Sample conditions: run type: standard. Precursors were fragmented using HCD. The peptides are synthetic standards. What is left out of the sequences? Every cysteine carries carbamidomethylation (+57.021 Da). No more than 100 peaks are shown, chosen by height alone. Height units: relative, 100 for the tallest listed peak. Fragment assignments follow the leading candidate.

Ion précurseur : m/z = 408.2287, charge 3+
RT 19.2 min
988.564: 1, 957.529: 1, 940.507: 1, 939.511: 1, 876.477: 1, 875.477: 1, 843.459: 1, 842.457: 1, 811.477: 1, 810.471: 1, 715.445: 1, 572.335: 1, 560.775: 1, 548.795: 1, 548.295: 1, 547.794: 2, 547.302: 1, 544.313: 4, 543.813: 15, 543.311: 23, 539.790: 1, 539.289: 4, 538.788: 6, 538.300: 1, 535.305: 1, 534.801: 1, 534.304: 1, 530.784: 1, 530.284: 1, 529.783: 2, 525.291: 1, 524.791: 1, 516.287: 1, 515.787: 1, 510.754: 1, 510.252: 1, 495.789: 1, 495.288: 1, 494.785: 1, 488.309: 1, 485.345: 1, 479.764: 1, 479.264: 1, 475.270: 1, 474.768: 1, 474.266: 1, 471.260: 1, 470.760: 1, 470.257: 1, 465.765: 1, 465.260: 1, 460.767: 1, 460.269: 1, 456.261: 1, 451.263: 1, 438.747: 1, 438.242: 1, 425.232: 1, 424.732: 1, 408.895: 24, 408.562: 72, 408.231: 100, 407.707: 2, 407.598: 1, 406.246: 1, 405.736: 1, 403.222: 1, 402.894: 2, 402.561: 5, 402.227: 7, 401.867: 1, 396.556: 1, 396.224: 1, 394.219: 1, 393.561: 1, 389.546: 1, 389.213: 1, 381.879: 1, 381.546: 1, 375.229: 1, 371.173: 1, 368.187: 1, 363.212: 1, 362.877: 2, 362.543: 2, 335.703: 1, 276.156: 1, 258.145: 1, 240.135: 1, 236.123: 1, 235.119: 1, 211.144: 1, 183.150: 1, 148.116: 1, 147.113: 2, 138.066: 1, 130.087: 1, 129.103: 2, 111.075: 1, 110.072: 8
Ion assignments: 408.231 (prec^3+); 408.562 (prec^3+ M+1); 408.895 (prec^3+ M+2); 543.311 (y9^2+); 543.813 (y9^2+ M+1); 110.072 (imm(H)); 402.227 (prec-H2O^3+); 538.788 (b9^2+); 402.561 (prec-H2O^3+ M+1); 544.313 (y9^2+ M+2); 539.289 (b9^2+ M+1); 362.543 (y9^3+); 529.783 (b9-H2O^2+); 402.894 (prec-H2O^3+ M+2); 147.113 (y1); 362.877 (y9^3+ M+1); 129.103 (y1-H2O); 494.785 (y8^2+); 474.266 (b8^2+); 530.284 (b9-H2O^2+ M+1); 235.119 (b2); 130.087 (y1-NH3); 539.790 (b9^2+ M+2); 474.768 (b8^2+ M+1); 495.288 (y8^2+ M+1); 183.150 (internal-PL-CO); 875.477 (y7); 534.801 (y9-NH3^2+); 363.212 (y9^3+ M+2); 530.784 (b9-H2O^2+ M+2); 534.304 (y9-H2O^2+); 276.156 (y2); 438.242 (y7^2+); 111.075 (imm(H) M+1); 211.144 (internal-PL); 424.732 (b7^2+); 258.145 (y2-H2O); 465.260 (b8-H2O^2+); 876.477 (y7 M+1); 475.270 (b8^2+ M+2); 495.789 (y8^2+ M+2); 368.187 (b6^2+); 535.305 (y9-NH3^2+ M+1); 425.232 (b7^2+ M+1); 988.564 (y8); 236.123 (b2 M+1); 438.747 (y7^2+ M+1); 465.765 (b8-H2O^2+ M+1); 371.173 (internal-PLC); 715.445 (y6); 488.309 (y4); 148.116 (y1 M+1)
Match: HPLCARLVEK, near certain
PTMs: only the fixed ones; Molecular formula: C53H91N17O14S; Backbone bonds with an ion: 8 of 9; Neutral mass: 1221.664 Da; Order not fixed by the main ion series: A5-R6